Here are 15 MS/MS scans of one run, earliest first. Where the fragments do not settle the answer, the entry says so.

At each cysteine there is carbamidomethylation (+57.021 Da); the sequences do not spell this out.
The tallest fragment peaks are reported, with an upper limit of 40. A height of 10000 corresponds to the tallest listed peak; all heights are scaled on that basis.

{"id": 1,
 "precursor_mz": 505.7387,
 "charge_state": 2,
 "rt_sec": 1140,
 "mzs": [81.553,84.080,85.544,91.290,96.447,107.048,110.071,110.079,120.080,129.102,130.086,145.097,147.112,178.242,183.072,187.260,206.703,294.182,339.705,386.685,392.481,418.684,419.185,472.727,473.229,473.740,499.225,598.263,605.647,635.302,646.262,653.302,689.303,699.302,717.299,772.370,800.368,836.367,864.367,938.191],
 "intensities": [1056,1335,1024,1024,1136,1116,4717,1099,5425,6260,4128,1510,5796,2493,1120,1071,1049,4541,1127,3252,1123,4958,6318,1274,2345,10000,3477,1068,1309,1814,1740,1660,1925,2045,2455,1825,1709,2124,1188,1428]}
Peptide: [Delta:H(2)C(2)]-RSNDM[Oxidation]AFK
ID confidence: 0.70
Identified fragments:
| m/z | ion |
|---|---|
| 473.740 | prec-CH4SO²⁺ |
| 129.102 | y1-H2O |
| 147.112 | y1 |
| 120.080 | immonium F |
| 294.182 | y2 |
| 130.086 | y1-NH3 |
| 499.225 | b4 |
| 717.299 | b6 |
| 836.367 | a7 |
| 689.303 | a6 |
| 646.262 | b5 |
| 800.368 | b7-CH4SO |
| 653.302 | b6-CH4SO |
| 84.080 | immonium K-NH3 |
| 864.367 | b7 |

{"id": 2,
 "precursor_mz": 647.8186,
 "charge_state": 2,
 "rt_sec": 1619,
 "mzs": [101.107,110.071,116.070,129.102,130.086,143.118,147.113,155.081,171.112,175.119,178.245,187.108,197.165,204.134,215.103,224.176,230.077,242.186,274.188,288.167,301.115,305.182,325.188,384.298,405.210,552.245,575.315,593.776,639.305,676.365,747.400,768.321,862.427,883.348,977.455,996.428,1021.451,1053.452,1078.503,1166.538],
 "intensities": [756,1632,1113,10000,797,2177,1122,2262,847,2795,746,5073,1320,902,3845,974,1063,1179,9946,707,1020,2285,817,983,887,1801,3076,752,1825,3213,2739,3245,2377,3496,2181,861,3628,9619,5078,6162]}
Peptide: KLGLDTDM[Dioxidation]DVR
ID confidence: 0.85
Identified fragments:
| m/z | ion |
|---|---|
| 274.188 | y2 |
| 1053.452 | y9 |
| 1166.538 | y10 |
| 187.108 | int. DV-CO |
| 215.103 | int. DV |
| 1021.451 | b9 |
| 883.348 | y7 |
| 768.321 | y6 |
| 175.119 | y1 |
| 143.118 | int. LG-CO |
| 639.305 | prec-NH3²⁺ |
| 552.245 | y4 |
| 242.186 | b2 |
| 224.176 | b2-H2O |
| 996.428 | y8 |
| 171.112 | int. LG |
| 101.107 | a1 |

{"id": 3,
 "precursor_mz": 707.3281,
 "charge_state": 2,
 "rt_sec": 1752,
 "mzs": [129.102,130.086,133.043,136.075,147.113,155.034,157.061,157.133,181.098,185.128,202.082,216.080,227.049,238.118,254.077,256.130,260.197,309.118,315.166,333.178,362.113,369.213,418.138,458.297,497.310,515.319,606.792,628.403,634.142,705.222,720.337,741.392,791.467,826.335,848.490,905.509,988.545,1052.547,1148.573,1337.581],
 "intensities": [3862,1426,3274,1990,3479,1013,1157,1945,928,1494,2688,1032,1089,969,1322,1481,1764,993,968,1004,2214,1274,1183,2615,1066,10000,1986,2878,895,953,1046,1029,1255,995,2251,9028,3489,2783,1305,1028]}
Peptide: not identified

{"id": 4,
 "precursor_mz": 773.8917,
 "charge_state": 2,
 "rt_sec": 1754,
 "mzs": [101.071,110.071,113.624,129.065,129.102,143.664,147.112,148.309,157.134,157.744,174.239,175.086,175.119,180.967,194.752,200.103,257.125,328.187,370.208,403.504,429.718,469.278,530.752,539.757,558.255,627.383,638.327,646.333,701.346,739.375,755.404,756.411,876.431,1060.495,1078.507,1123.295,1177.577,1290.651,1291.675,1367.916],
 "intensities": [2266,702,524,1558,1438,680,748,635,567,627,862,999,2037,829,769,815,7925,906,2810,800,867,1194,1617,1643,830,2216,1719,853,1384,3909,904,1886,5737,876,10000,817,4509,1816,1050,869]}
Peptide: GAQLVW[Oxidation]HTNYVSR
ID confidence: 0.60
Also possible: GAQIVW[Oxidation]HTNYVSR (0.15)
These differ only by I and L, which have the same mass.
Identified fragments (best match):
| m/z | ion |
|---|---|
| 1078.507 | y8 |
| 257.125 | b3 |
| 876.431 | y7 |
| 1177.577 | y9 |
| 739.375 | y6 |
| 370.208 | b4 |
| 101.071 | a2 |
| 175.119 | y1 |
| 1290.651 | y10 |
| 638.327 | y5 |
| 539.757 | y8²⁺ |
| 530.752 | y8-H2O²⁺ |
| 129.065 | b2 |
| 701.346 | y11-NH3²⁺ |
| 469.278 | b5 |
| 1060.495 | y8-H2O |
| 429.718 | y7-H2O²⁺ |
| 200.103 | int. AQ |
| 110.071 | immonium H |

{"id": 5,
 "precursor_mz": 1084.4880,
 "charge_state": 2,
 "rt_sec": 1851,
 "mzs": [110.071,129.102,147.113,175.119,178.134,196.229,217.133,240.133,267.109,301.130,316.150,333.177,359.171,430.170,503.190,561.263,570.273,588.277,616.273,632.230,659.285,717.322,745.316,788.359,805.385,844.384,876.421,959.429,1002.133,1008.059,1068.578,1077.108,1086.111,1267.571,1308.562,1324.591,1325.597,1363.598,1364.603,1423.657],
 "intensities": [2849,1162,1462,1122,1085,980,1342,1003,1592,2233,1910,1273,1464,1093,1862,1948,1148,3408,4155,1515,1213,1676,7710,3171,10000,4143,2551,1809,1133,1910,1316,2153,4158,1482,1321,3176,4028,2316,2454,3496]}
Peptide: ISDYHEVGGYGNAPFNNGEK
ID confidence: 0.99
Identified fragments:
| m/z | ion |
|---|---|
| 805.385 | y7 |
| 745.316 | b6 |
| 616.273 | b5 |
| 844.384 | b7 |
| 1325.597 | y13 13C |
| 1423.657 | y14 |
| 588.277 | a5 |
| 1324.591 | y13 |
| 788.359 | y7-NH3 |
| 110.071 | immonium H |
| 876.421 | y8 |
| 1364.603 | b13 13C |
| 1363.598 | b13 |
| 301.130 | int. YH |
| 561.263 | y5 |
| 316.150 | b3 |
| 503.190 | int. SDYH |
| 717.322 | a6 |
| 267.109 | int. HE |
| 1267.571 | y12 |
| 359.171 | int. PFN |
| 147.113 | y1 |
| 333.177 | y3 |
| 129.102 | y1-H2O |
| 430.170 | int. YHE |

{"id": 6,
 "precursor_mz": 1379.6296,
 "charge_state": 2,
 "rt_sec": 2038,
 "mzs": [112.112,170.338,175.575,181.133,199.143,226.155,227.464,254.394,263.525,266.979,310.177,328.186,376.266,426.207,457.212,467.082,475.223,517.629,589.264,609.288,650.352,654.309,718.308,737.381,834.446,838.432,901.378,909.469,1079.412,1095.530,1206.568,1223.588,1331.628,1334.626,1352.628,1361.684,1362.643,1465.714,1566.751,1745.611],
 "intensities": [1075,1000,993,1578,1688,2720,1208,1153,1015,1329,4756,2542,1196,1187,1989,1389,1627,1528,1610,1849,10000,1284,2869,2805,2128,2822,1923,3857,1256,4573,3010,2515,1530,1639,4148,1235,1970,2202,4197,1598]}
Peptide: [Delta:H(2)C(2)]-LSTM[Oxidation]NESNCITLEQGEATSPKDYK
ID confidence: 0.90
Identified fragments:
| m/z | ion |
|---|---|
| 650.352 | y5 |
| 310.177 | y2 |
| 1095.530 | y10 |
| 1566.751 | y14 |
| 1352.628 | y12 |
| 909.469 | y8 |
| 1206.568 | y11-NH3 |
| 718.308 | b6 |
| 838.432 | y7 |
| 737.381 | y6 |
| 226.155 | int. PK |
| 328.186 | b3 |
| 1223.588 | y11 |
| 1465.714 | y13 |
| 457.212 | b4-H2O |
| 901.378 | b8-H2O |
| 199.143 | a2 |
| 1334.626 | y12-H2O |
| 475.223 | b4 |
| 589.264 | b5 |
| 654.309 | b6-CH4SO |
| 1079.412 | b9 |
| 112.112 | a1 |

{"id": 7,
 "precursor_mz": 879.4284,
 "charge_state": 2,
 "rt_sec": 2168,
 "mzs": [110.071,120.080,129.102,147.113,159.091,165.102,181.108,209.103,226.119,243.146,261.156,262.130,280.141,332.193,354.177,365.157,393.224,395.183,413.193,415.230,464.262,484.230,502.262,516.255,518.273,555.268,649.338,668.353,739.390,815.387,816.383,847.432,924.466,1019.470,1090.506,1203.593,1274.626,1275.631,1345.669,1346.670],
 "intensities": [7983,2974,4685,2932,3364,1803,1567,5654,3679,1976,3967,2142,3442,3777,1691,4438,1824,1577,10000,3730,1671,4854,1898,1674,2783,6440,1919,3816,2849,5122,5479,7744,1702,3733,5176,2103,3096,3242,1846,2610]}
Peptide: FQHAALAGGAW[Oxidation]NWANK
ID confidence: 0.70
Identified fragments:
| m/z | ion |
|---|---|
| 413.193 | b3 |
| 110.071 | immonium H |
| 555.268 | b5 |
| 209.103 | int. HA |
| 1090.506 | y10 |
| 484.230 | b4 |
| 129.102 | y1-H2O |
| 261.156 | y2 |
| 668.353 | b6 |
| 332.193 | y3 |
| 1019.470 | y9 |
| 280.141 | int. HAA |
| 159.091 | immonium W |
| 1275.631 | y12 13C |
| 1274.626 | y12 |
| 120.080 | immonium F |
| 147.113 | y1 |
| 739.390 | b7 |
| 518.273 | y4 |
| 1346.670 | y13 13C |
| 1203.593 | y11 |
| 243.146 | y2-H2O |
| 1345.669 | y13 |
| 393.224 | int. HAAL |
| 924.466 | b10 |
| 395.183 | b3-H2O |
| 181.108 | int. HA-CO |

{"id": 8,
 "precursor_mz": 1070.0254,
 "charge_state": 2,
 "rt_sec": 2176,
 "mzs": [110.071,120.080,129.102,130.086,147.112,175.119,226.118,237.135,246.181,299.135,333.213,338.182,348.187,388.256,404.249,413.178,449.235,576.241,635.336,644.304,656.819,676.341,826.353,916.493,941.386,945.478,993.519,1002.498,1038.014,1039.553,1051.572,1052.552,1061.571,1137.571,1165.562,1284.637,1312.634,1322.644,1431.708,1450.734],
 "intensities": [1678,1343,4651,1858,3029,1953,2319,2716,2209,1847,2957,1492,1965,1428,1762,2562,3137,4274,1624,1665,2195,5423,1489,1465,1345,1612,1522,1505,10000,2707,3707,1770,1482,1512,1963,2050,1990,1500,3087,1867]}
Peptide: [Delta:H(2)C(2)]-TGNNYLKVDDSGTISVTSNK
ID confidence: 0.90
Identified fragments:
| m/z | ion |
|---|---|
| 129.102 | y1-H2O |
| 576.241 | b5 |
| 449.235 | y4 |
| 147.112 | y1 |
| 413.178 | b4 |
| 348.187 | y3 |
| 1450.734 | y14 |
| 130.086 | y1-NH3 |
| 299.135 | b3 |
| 635.336 | y6 |
| 993.519 | y10 |
| 1322.644 | y13 |
| 916.493 | b8 |

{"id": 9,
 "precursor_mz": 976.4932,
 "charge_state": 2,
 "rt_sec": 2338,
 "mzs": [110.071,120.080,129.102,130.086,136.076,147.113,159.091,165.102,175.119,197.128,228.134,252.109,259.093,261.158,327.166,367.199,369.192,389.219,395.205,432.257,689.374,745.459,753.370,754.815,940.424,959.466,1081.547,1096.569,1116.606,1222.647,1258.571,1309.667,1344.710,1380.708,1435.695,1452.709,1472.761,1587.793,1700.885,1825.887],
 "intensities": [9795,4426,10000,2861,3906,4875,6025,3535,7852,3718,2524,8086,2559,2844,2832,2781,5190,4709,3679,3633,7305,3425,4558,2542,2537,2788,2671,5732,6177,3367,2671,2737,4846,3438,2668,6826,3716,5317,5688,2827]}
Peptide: HNLDQEVNNE[Methyl]SLIGLSR
ID confidence: 0.85
Identified fragments:
| m/z | ion |
|---|---|
| 110.071 | immonium H |
| 252.109 | b2 |
| 175.119 | y1 |
| 1116.606 | y10 |
| 1700.885 | y15 |
| 1587.793 | y14 |
| 1344.710 | y12 |
| 1472.761 | y13 |
| 432.257 | y4 |
| 745.459 | y7 |

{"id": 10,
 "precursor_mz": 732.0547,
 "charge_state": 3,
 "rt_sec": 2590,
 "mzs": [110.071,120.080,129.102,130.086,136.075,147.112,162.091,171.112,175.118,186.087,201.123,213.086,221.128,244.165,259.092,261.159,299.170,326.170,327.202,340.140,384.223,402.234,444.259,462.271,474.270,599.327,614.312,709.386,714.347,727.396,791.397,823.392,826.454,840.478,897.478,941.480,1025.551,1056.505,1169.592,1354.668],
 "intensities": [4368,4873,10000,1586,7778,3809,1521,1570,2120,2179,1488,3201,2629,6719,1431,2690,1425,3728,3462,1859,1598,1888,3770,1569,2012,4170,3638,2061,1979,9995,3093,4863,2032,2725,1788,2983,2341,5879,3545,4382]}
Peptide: KTATPDIIGQLDDNIHW[Oxidation]IK
ID confidence: 0.75
Identified fragments:
| m/z | ion |
|---|---|
| 129.102 | y1-H2O |
| 727.396 | b7 |
| 1056.505 | y8 |
| 1354.668 | y11 |
| 110.071 | immonium H |
| 599.327 | y4 |
| 147.112 | y1 |
| 444.259 | y3-H2O |
| 326.170 | int. PDI |
| 614.312 | b6 |
| 1169.592 | y9 |
| 213.086 | int. PD |
| 941.480 | y7 |
| 840.478 | b8 |
| 1025.551 | b10 |
| 186.087 | int. GQ |
| 709.386 | b7-H2O |
| 826.454 | y6 |
| 402.234 | b4 |
| 340.140 | int. HW[Oxidation] |
| 384.223 | b4-H2O |
| 130.086 | y1-NH3 |
| 171.112 | int. IG |
| 462.271 | y3 |
| 299.170 | int. IGQ |

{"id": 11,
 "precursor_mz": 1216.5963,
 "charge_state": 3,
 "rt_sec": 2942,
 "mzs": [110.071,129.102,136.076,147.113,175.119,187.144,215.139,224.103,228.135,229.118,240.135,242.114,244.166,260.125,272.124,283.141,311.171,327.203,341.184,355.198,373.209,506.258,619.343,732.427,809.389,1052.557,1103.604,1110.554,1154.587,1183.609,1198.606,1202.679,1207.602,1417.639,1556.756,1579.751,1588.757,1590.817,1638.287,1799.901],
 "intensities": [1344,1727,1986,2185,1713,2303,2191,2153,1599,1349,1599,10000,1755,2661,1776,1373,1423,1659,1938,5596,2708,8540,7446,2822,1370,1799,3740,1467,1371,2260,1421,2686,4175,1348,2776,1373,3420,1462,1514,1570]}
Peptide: GTTIVGSNNLFM[Oxidation]ESMHIAHDCIVGSNIIIGNSTK via the M+1 peak
ID confidence: 0.30
Also possible: GTTIVGSN[Deamidated]NLFM[Oxidation]ESMHIAHDCIVGSNIIIGNSTK (0.25); GTTIVGSNN[Deamidated]LFM[Oxidation]ESMHIAHDCIVGSNIIIGNSTK (0.15); GTTIVGSNNLFMESM[Oxidation]HIAHDCIVGSNIIIGNSTK via the M+1 peak (0.10)
Identified fragments (best match):
| m/z | ion |
|---|---|
| 242.114 | b3-H2O |
| 506.258 | y5 |
| 619.343 | y6 |
| 355.198 | b4-H2O |
| 1103.604 | y11 |
| 732.427 | y7 |
| 373.209 | b4 |
| 1202.679 | y12 |
| 260.125 | b3 |
| 187.144 | int. TI-CO |
| 215.139 | int. TI |
| 147.113 | y1 |
| 129.102 | y1-H2O |
| 228.135 | int. NL |
| 1590.817 | y15 |
| 1579.751 | y29-NH3²⁺ |
| 110.071 | immonium H |

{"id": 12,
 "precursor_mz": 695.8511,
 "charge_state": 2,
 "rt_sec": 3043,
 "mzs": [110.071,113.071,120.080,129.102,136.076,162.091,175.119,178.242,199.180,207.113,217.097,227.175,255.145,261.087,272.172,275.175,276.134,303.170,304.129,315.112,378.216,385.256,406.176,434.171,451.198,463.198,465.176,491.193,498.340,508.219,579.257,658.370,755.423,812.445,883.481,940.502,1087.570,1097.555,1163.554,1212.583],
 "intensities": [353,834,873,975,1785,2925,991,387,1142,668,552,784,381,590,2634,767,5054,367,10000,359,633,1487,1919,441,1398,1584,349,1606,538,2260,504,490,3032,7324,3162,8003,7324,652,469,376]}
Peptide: [Delta:H(2)C(2)]-YNFGAGPCILPR
ID confidence: 0.85
Identified fragments:
| m/z | ion |
|---|---|
| 304.129 | b2 |
| 940.502 | y9 |
| 812.445 | y7 |
| 1087.570 | y10 |
| 276.134 | a2 |
| 883.481 | y8 |
| 755.423 | y6 |
| 162.091 | a1 |
| 272.172 | y2 |
| 508.219 | b4 |
| 136.076 | immonium Y |
| 491.193 | b4-NH3 |
| 385.256 | y3 |
| 451.198 | b3 |
| 199.180 | int. IL-CO |
| 175.119 | y1 |
| 120.080 | immonium F |
| 227.175 | int. IL |
| 378.216 | y6²⁺ |
| 498.340 | y4 |
| 579.257 | b5 |
| 658.370 | y5 |
| 434.171 | b3-NH3 |
| 255.145 | y2-NH3 |
| 315.112 | int. GPC |

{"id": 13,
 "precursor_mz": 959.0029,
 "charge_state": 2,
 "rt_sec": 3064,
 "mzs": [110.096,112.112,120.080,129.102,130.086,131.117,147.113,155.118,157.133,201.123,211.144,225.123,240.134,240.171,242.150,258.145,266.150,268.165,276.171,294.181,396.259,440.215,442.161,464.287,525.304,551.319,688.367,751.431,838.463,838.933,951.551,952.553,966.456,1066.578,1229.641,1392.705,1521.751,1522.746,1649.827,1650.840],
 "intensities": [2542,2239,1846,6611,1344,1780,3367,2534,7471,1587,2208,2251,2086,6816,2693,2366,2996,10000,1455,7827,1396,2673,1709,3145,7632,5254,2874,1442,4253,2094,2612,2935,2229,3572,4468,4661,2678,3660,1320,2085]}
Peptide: [Delta:H(2)C(2)]-LQKEYYDISSISGIFK
ID confidence: 0.85
Identified fragments:
| m/z | ion |
|---|---|
| 268.165 | b2 |
| 294.181 | y2 |
| 525.304 | b4 |
| 240.171 | a2 |
| 129.102 | y1-H2O |
| 551.319 | y5 |
| 1392.705 | y12 |
| 1229.641 | y11 |
| 838.463 | y8 |
| 1522.746 | y13 13C |
| 1066.578 | y10 |
| 147.113 | y1 |
| 464.287 | y4 |
| 952.553 | y9 13C |
| 688.367 | b5 |
| 1521.751 | y13 |
| 951.551 | y9 |
| 258.145 | int. KE |
| 112.112 | a1 |
| 966.456 | b7 |
| 240.134 | int. KE-H2O |
| 120.080 | immonium F |
| 442.161 | int. YYD |
| 201.123 | int. IS |
| 276.171 | y2-H2O |
| 751.431 | y7 |
| 396.259 | b3 |
| 130.086 | y1-NH3 |

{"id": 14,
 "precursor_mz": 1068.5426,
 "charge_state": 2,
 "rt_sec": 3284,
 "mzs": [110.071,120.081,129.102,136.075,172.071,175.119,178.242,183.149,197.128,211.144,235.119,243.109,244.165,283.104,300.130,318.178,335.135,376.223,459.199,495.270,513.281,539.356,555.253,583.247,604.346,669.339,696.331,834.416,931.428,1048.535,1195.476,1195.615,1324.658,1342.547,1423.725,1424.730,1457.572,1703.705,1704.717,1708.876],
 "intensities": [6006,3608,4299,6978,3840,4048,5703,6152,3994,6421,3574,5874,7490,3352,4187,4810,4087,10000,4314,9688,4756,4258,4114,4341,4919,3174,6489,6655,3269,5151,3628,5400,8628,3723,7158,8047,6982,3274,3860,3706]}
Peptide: VSNQGNLVEFTLGYTHPIF
ID confidence: 0.90
Identified fragments:
| m/z | ion |
|---|---|
| 376.223 | y3 |
| 495.270 | y4-H2O |
| 1324.658 | y11 |
| 1424.730 | y12 13C |
| 1423.725 | y12 |
| 136.075 | immonium Y |
| 834.416 | y7 |
| 696.331 | b7-NH3 |
| 110.071 | immonium H |
| 1195.615 | y10 |
| 513.281 | y4 |
| 583.247 | b6-NH3 |
| 459.199 | int. GYTH |
| 300.130 | int. NQG |
| 120.081 | immonium F |

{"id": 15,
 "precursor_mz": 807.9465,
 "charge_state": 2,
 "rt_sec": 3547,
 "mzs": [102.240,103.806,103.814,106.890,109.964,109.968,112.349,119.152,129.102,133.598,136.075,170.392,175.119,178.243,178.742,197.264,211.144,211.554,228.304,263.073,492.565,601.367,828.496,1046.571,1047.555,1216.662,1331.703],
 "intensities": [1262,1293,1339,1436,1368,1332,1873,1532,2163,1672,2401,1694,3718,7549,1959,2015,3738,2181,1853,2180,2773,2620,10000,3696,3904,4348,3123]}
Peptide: IGIDGLW[Dioxidation]NILEIAR
ID confidence: 0.40
Identified fragments:
| m/z | ion |
|---|---|
| 828.496 | y7 |
| 1216.662 | y10 |
| 175.119 | y1 |
| 1046.571 | y8 |
| 1331.703 | y11 |
| 601.367 | y5 |

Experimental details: The material is from Prevotella intermedia ATCC 25611 = DSM 20706. The study characterises C-terminal glycosylation and signal cleavage of type IX secretion system cargo proteins in Prevotella intermedia, which carry short or long C-terminal signal domains. Membrane and outer membrane vesicle fractions were partially deglycosylated, separated by SDS-PAGE into gel segments and analysed by LC-MS/MS; culture fluid proteins below 10 kDa were analysed to locate cleavage sites. The proteins were cleaved with trypsin. Acquired on Orbitrap Fusion Lumos.